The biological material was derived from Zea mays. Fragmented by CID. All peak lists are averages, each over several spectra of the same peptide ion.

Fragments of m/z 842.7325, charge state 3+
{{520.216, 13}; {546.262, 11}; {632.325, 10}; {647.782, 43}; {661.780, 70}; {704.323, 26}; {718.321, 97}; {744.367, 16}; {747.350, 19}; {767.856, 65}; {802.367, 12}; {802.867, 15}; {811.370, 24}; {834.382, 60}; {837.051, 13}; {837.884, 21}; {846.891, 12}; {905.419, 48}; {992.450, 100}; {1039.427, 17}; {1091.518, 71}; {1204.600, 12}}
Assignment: TVQFHHEC(+57.02)PWIVSASDDQTIR, probability 90%
Modifications: carbamidomethylation on C8; Molecular formula: C110H164N32O35S; Explained intensity: 91%; Backbone bonds with an ion: 8 of 20; Residues the ladder does not order: T1-C8, P9-W10, D17-R21
Fragment assignments: 992.450 is y9; 718.321 is b11(2+); 1091.518 is y10; 661.780 is b10(2+); 767.856 is b12(2+); 834.382 is y7; 905.419 is y8; 811.370 is b13(2+); 837.884 is b14-H2O(2+); 747.350 is y6; 1039.427 is b8; 744.367 is y13(2+); 802.867 is b13-H2O(2+) M+1; 520.216 is b8(2+); 837.051 is p-NH3(3+); 802.367 is b13-H2O(2+); 1204.600 is y11; 846.891 is b14(2+); 546.262 is y10(2+); 632.325 is y5